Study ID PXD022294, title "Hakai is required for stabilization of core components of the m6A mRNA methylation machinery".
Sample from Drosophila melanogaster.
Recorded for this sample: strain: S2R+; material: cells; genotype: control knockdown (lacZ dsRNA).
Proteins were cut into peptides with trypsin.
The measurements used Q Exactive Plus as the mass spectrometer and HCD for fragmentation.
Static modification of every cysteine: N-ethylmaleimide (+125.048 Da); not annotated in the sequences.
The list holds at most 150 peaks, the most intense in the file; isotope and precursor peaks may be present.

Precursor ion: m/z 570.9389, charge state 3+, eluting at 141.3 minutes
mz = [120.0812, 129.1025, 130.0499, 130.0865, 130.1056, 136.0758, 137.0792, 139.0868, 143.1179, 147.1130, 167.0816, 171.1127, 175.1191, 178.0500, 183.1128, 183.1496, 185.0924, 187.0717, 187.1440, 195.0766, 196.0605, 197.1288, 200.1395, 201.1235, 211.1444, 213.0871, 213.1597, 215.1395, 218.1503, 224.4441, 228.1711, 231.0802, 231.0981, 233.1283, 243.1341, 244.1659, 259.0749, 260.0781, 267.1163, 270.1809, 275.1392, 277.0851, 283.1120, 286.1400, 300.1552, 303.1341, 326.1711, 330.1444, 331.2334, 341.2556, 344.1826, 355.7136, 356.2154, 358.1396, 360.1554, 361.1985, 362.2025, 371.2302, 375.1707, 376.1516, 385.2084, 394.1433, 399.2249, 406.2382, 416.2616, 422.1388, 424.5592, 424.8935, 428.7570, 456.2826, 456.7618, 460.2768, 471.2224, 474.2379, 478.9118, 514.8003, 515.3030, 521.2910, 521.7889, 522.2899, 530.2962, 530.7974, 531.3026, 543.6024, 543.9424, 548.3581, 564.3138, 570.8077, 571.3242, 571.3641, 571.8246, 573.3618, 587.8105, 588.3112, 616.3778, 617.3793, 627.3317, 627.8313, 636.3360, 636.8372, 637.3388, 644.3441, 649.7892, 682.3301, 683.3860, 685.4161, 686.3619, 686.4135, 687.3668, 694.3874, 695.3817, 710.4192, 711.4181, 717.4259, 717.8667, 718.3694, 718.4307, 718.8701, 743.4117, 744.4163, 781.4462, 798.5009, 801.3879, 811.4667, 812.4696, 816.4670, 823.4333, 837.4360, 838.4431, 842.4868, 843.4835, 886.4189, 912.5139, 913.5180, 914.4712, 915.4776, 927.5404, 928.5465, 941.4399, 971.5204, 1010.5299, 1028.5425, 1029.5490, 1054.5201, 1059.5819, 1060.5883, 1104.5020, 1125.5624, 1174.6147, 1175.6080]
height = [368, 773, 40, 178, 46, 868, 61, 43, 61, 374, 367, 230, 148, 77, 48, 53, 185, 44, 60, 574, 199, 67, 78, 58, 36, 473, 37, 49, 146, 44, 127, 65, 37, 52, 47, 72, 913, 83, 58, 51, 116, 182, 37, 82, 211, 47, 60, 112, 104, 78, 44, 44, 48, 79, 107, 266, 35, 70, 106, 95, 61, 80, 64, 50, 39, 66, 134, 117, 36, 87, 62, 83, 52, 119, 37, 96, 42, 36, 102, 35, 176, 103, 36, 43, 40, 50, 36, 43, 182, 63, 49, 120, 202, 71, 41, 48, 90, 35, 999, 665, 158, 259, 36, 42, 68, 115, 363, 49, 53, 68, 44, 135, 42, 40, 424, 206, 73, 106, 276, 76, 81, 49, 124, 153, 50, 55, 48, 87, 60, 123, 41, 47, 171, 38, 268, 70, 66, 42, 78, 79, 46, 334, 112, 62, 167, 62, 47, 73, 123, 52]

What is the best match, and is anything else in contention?
EM(+15.99)YPDFTTHLELAK (secure)

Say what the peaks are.
y11^2+	636.3360
b2-18	259.0749
imm Y	136.0758
y1-18	129.1025
y11^2+ iso1	636.8372
b2-64	213.0871
y12^2+	717.8667
y1	147.1130
imm F	120.0812
y12^2+ iso1	718.3694
y10^2+	587.8105
b2	277.0851
y1-17	130.0865
y9^2+	530.2962
y8	912.5139
y9	1059.5819
y11^2+ iso2	637.3388
y7	811.4667
y2	218.1503
y6	710.4192
y11^3+	424.5592
y10	1174.6147
y5	573.3618
y11^3+ iso1	424.8935
int. PDF	360.1554
y12^2+ iso2	718.8701
y3	331.2334
y9^2+ iso1	530.7974
b3-64	376.1516
y11-18^2+	627.3317
b2-18 iso1	260.0781
y4	460.2768
y2-18	200.1395
y10^2+ iso1	588.3112
b3-18	422.1388
y8^2+	456.7618
y9 iso1	1060.5883
imm Y iso1	137.0792
y2-17	201.1235
y10 iso1	1175.6080
y7 iso1	812.4696
y7^2+	406.2382
int. LE-28	215.1395
int. LEL	356.2154
int. LE	243.1341
y1-18 iso1	130.1056
y6^2+	355.7136
y6 iso1	711.4181
y8 iso1	913.5180
y12^3+	478.9118
y9-18^2+	521.2910
y9^2+ iso2	531.3026
y11-18^2+ iso1	627.8313
Further peaks fit a co-eluting peptide: IGEVVGIVCK, 2+, precursor 571.32. Ions: b2 171.1127, b3 300.1552, y2 375.1707, b4 399.2249, y3 474.2379, y5 644.3441, y6 743.4117, y7 842.4868, y8 971.5204, y9 1028.5425